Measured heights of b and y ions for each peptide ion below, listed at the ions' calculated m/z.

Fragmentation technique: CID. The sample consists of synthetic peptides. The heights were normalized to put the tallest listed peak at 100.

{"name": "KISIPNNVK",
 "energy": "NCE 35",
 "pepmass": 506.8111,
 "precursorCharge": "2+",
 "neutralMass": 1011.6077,
 "ions": [[242.186, 10.0, "b2"], [246.181, 1.0, "y2"], [329.218, 1.0, "b3"], [360.224, 1.0, "y3"], [384.224, 3.0, "b7++"], [433.758, 2.0, "b8++"], [442.302, 17.0, "b4"], [442.764, 4.0, "y8++"], [474.267, 3.0, "y4"], [571.320, 59.0, "y5"], [653.398, 1.0, "b6"], [684.404, 8.0, "y6"], [767.441, 5.0, "b7"], [771.436, 100.0, "y7"], [866.509, 9.0, "b8"], [884.520, 48.0, "y8"]]}

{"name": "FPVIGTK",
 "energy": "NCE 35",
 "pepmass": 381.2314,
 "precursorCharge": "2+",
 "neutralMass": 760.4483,
 "ions": [[147.113, 1.5, "y1"], [245.128, 30.8, "b2"], [305.182, 15.4, "y3"], [344.197, 9.2, "b3"], [418.266, 23.1, "y4"], [457.281, 4.6, "b4"], [517.334, 100.0, "y5"], [614.387, 83.1, "y6"], [615.350, 20.0, "b6"]]}

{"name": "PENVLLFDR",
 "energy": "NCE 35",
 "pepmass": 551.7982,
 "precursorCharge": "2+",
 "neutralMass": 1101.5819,
 "ions": [[175.119, 13.0, "y1"], [227.103, 24.0, "b2"], [290.146, 10.0, "y2"], [332.195, 1.0, "y5++"], [341.146, 28.0, "b3"], [437.214, 47.0, "y3"], [438.751, 10.0, "y7++"], [440.214, 39.0, "b4"], [503.272, 3.0, "y8++"], [663.382, 100.0, "y5"], [666.382, 21.0, "b6"], [762.451, 33.0, "y6"], [813.451, 5.0, "b7"], [876.494, 68.0, "y7"], [928.477, 7.0, "b8"], [1005.536, 10.0, "y8"]]}

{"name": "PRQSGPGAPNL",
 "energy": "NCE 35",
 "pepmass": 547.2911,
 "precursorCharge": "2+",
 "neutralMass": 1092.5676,
 "ions": [[246.145, 3.0, "y2"], [254.161, 2.0, "b2"], [343.198, 63.0, "y3"], [376.196, 2.0, "b8++"], [382.220, 1.0, "b3"], [414.235, 3.0, "y4"], [424.722, 5.0, "b9++"], [469.252, 4.0, "b4"], [481.744, 16.0, "b10++"], [526.273, 9.0, "b5"], [568.309, 8.0, "y6"], [625.330, 3.0, "y7"], [680.347, 5.0, "b7"], [751.385, 100.0, "b8"], [840.421, 2.0, "y9"]]}

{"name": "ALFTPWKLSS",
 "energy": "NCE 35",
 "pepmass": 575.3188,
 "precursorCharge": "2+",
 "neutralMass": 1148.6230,
 "ions": [[185.128, 6.8, "b2"], [193.082, 6.8, "y2"], [306.166, 2.3, "y3"], [332.197, 13.6, "b3"], [359.200, 18.2, "y6++"], [409.724, 4.5, "y7++"], [422.739, 4.5, "b7++"], [433.245, 54.5, "b4"], [434.261, 13.6, "y4"], [479.281, 18.2, "b8++"], [483.258, 22.7, "y8++"], [522.797, 100.0, "b9++"], [530.297, 9.1, "b5"], [539.800, 4.5, "y9++"], [620.340, 4.5, "y5"], [716.377, 4.5, "b6"], [717.393, 86.4, "y6"], [818.441, 27.3, "y7"], [844.472, 11.4, "b7"], [957.556, 43.2, "b8"], [965.509, 20.5, "y8"], [1044.588, 13.6, "b9"]]}

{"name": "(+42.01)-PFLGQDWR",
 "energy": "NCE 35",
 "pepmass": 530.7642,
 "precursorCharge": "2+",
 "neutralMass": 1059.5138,
 "ions": [[175.119, 9.0, "y1"], [287.139, 40.0, "b2"], [302.646, 1.0, "y4++"], [331.156, 1.0, "y5++"], [361.198, 8.0, "y2"], [387.698, 4.0, "y6++"], [400.223, 51.0, "b3"], [457.245, 20.0, "b4"], [461.233, 1.0, "y7++"], [476.225, 13.0, "y3"], [585.303, 4.0, "b5"], [604.284, 18.0, "y4"], [661.305, 100.0, "y5"], [700.330, 6.0, "b6"], [774.389, 26.0, "y6"], [886.409, 10.0, "b7"], [921.458, 5.0, "y7"]]}

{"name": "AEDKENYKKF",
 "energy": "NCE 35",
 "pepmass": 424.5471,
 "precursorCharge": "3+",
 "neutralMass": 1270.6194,
 "ions": [[166.086, 5.0, "y1"], [201.087, 15.0, "b2"], [293.173, 2.0, "y4++"], [294.181, 7.0, "y2"], [316.114, 3.0, "b3"], [350.195, 9.0, "y5++"], [444.209, 1.0, "b4"], [478.764, 17.0, "y7++"], [536.277, 100.0, "y8++"], [553.777, 13.0, "b9++"], [573.251, 3.0, "b5"], [585.340, 2.0, "y4"], [600.798, 19.0, "y9++"], [687.294, 1.0, "b6"], [699.382, 2.0, "y5"], [828.425, 2.0, "y6"], [978.453, 2.0, "b8"]]}

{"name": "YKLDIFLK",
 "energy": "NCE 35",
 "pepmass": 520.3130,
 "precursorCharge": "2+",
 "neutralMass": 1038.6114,
 "ions": [[260.197, 3.0, "y2"], [292.166, 21.0, "b2"], [405.250, 6.0, "b3"], [407.265, 4.0, "y3"], [438.781, 13.0, "y7++"], [633.361, 2.0, "b5"], [635.376, 16.0, "y5"], [748.460, 100.0, "y6"], [780.429, 3.0, "b6"], [876.555, 3.0, "y7"], [893.513, 8.0, "b7"]]}

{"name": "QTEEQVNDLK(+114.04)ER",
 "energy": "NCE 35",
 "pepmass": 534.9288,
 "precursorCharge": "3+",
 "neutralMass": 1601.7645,
 "ions": [[175.119, 6.4, "y1"], [230.114, 7.9, "b2"], [273.653, 15.9, "y3++"], [304.162, 27.0, "y2"], [330.195, 31.7, "y4++"], [387.709, 27.0, "y5++"], [444.730, 100.0, "y6++"], [488.199, 3.2, "b4"], [494.265, 87.3, "y7++"], [546.299, 57.2, "y3"], [558.294, 36.5, "y8++"], [616.257, 47.6, "b5"], [622.815, 33.3, "y9++"], [650.312, 1.6, "b10++"], [659.383, 15.9, "y4"], [687.336, 14.3, "y10++"], [715.326, 6.4, "b6"], [737.860, 4.8, "y11++"], [774.410, 19.1, "y5"], [888.453, 23.8, "y6"], [944.396, 4.8, "b8"], [987.522, 1.6, "y7"]]}

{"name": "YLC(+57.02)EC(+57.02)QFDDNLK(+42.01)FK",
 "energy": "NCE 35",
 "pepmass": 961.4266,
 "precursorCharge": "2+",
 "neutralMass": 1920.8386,
 "ions": [[277.155, 1.0, "b2"], [294.181, 12.0, "y2"], [437.185, 15.0, "b3"], [464.287, 34.0, "y3"], [534.772, 1.0, "y8++"], [566.228, 9.0, "b4"], [577.371, 12.0, "y4"], [678.816, 7.0, "y10++"], [691.414, 27.0, "y5"], [726.259, 9.0, "b5"], [743.338, 2.0, "y11++"], [806.441, 38.0, "y6"], [814.840, 27.0, "b12++"], [823.353, 100.0, "y12++"], [854.317, 18.0, "b6"], [879.895, 9.0, "y13++"], [888.374, 2.0, "b13++"], [921.468, 75.0, "y7"], [1001.386, 16.0, "b7"], [1068.536, 84.0, "y8"], [1116.412, 17.0, "b8"], [1196.595, 40.0, "y9"], [1231.439, 15.0, "b9"], [1345.482, 6.0, "b10"], [1356.625, 62.0, "y10"], [1458.566, 22.0, "b11"], [1485.668, 38.0, "y11"], [1628.672, 22.0, "b12"], [1645.698, 11.0, "y12"], [1758.783, 4.0, "y13"], [1775.740, 9.0, "b13"]]}

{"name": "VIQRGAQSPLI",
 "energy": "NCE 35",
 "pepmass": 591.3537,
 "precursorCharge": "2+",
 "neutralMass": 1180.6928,
 "ions": [[213.160, 2.0, "b2"], [245.186, 3.0, "y2"], [313.193, 5.0, "b6++"], [341.218, 2.0, "b3"], [342.239, 33.0, "y3"], [420.738, 4.0, "b8++"], [421.248, 2.0, "y8++"], [429.271, 40.0, "y4"], [469.264, 25.0, "b9++"], [485.277, 10.0, "y9++"], [497.319, 7.0, "b4"], [525.806, 100.0, "b10++"], [541.819, 3.0, "y10++"], [554.341, 3.0, "b5"], [557.329, 6.0, "y5"], [625.378, 10.0, "b6"], [628.366, 2.0, "y6"], [685.388, 4.0, "y7"], [753.437, 61.0, "b7"], [840.469, 64.0, "b8"], [841.489, 27.0, "y8"], [937.521, 2.0, "b9"], [969.548, 9.0, "y9"], [1050.605, 7.0, "b10"]]}

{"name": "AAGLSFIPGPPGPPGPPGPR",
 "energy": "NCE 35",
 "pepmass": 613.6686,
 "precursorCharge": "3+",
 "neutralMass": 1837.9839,
 "ions": [[339.190, 1.0, "y7++"], [387.716, 21.0, "y8++"], [464.754, 7.0, "y10++"], [513.280, 15.0, "y11++"], [523.299, 3.0, "y5"], [541.791, 4.0, "y12++"], [547.287, 8.0, "b6"], [580.320, 2.0, "y6"], [590.317, 100.0, "y13++"], [646.859, 34.0, "y14++"], [660.372, 27.0, "b7"], [677.373, 7.0, "y7"], [757.424, 1.0, "b8"], [763.909, 1.0, "y16++"], [774.426, 12.0, "y8"], [814.446, 20.0, "b9"], [820.451, 1.0, "y17++"], [831.447, 5.0, "y9"], [911.499, 2.0, "b10"], [928.500, 24.0, "y10"], [1065.573, 7.0, "b12"]]}